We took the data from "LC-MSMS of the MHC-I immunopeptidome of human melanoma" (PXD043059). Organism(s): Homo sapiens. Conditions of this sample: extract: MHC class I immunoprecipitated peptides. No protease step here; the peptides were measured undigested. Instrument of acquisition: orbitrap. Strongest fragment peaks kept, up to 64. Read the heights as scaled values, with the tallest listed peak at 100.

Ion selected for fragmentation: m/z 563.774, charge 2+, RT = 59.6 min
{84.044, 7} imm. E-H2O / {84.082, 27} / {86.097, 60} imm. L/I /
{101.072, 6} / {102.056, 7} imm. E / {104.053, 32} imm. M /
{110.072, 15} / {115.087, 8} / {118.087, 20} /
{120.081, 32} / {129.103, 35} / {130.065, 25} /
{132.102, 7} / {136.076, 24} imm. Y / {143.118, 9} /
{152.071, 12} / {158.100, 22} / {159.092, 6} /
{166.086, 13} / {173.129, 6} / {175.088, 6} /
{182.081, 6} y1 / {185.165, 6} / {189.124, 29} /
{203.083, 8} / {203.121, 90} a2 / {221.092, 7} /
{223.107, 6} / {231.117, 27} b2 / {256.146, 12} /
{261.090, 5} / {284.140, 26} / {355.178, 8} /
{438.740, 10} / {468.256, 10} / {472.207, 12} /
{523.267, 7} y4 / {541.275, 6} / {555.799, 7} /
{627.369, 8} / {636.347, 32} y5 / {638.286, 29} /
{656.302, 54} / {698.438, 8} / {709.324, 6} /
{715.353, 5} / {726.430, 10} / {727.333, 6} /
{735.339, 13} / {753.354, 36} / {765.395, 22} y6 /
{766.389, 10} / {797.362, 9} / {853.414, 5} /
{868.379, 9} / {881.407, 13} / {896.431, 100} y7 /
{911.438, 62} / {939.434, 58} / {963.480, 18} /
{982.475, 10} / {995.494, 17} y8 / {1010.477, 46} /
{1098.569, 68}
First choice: MVMEIRNAY, confident, 99%
Modified residues: none
Calculated monoisotopic mass: 1125.5311 Da
Intensity explained: 33%
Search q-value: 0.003
Protein: Proteasome activator complex subunit 1 (PSME1, Q06323)
Protein positions: 215-223
Taxon: Homo sapiens
Precursor neutral mass: 1125.533 Da
Residues whose order the peaks leave open: R6-A8